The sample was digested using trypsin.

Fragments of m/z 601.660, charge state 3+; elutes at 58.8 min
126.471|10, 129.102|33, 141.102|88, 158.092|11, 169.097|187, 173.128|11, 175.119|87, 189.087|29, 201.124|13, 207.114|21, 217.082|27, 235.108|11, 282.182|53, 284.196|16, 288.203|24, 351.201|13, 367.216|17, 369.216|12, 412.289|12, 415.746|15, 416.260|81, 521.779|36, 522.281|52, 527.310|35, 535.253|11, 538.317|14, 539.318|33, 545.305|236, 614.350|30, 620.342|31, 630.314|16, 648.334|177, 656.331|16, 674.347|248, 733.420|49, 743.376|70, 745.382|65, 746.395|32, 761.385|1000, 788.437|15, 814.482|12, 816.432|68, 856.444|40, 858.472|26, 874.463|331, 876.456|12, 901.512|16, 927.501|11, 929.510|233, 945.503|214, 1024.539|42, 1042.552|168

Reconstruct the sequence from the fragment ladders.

The precursor ion at m/z 601.660 carries charge 3+, so its neutral mass is 1801.958 Da.

y series, read from the C-terminus, beginning at water plus a proton (19.018):
y1 175.119: +156.101 = R
y2 288.203: +113.084 = L/I
y3 416.260: +128.057 = Q
y4 545.305: +129.045 = E
y5 674.347: +129.042 = E
y6 761.385: +87.038 = S
y7 874.463: +113.078 = L/I
y8 945.503: +71.040 = A
y9 1042.552: +97.049 = P
From: last y ion; to: whole peptide (MH+); difference: 760.41 = a gap that this step does not resolve

With a proton (1.007) as the starting point, the b ladder from the N-terminus reads:
b2 235.108: +234.101 = a gap (could be A + Y, or F + S, or H + P, in either order)
b 535.253: +300.145 = a gap that this step does not resolve
b 648.334: +113.081 = L/I
b 858.472: +210.138 = a gap (could be L/I + P, in either order)
b 929.510: +71.038 = A

b 648.334 plus y 1042.552 differs from the neutral mass plus two protons by 113.09 = L/I

These steps get as far as {234.101}{300.145}LLPALSEEQLR, leaving the gaps open. Leu and Ile weigh the same, so both are written L.

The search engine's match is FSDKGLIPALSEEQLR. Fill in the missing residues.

The gap of 234.101 is FS, calculated 234.100.
The gap of 300.145 is DKG, calculated 300.143.
Its calculated mass is 1801.957 Da, and the precursor gives 1801.958.

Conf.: very high, 99%
Assignments: 175.119 is y1; 288.203 is y2; 416.260 is y3; 545.305 is y4; 674.347 is y5; 761.385 is y6; 874.463 is y7; 945.503 is y8; 1042.552 is y9; 521.779 is y9++; 235.108 is b2; 535.253 is b5; 648.334 is b6; 858.472 is b8; 929.510 is b9; 158.092 is y1-NH3; 656.331 is y5-H2O; 1024.539 is y9-H2O; 207.114 is a2; 620.342 is a6; 901.512 is a9; 141.102 is internal PA-CO; 169.097 is internal PA; 173.128 is internal LS-CO; 189.087 is internal SE-CO; 201.124 is internal LS; 217.082 is internal SE; 282.182 is internal IPA; 284.196 is internal GLI; 369.216 is internal PALS; 412.289 is internal KGLI